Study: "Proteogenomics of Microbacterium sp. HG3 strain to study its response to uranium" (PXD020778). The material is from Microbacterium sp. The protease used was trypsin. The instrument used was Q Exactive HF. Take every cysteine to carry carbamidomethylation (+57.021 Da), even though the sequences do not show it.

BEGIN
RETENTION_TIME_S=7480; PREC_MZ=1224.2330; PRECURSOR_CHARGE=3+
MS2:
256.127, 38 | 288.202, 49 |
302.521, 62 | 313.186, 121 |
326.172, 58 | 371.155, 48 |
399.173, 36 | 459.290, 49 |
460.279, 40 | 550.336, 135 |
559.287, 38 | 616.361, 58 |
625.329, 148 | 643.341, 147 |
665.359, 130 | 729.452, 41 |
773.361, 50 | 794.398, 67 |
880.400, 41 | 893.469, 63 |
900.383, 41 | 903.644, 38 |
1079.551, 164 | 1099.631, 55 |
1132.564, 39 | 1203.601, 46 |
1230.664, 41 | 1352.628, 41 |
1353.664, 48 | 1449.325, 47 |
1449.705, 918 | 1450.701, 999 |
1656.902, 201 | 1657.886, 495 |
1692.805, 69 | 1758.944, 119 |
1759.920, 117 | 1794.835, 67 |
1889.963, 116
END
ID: IQAATGTPAWCAGFESGTATGWPGTDWVEDYVLR, fairly confident, 90%
Chemical formula: C165H236N42O52S; Error: -1.7 ppm; Share of listed intensity explained: 62%; Cleavages seen: 11 of 33; Measured neutral mass: 3669.677 Da; Stretches of unproven order: I1-A3, A4-T7, P8-T20, G21-W22, G24-D26, Y31-V32, L33-R34
Peak labels: 256.13 GTP internal | 288.20 y2 | 313.19 b3 | 371.16 PGTD internal | 550.34 y4 | 625.33 b7-H2O | 643.34 b7 | 665.36 y5 | 794.40 y6 | 893.47 y7 | 1079.55 y8 | 1352.63 y11 | 1449.71 y12 | 1450.70 y12 13C | 1692.81 y14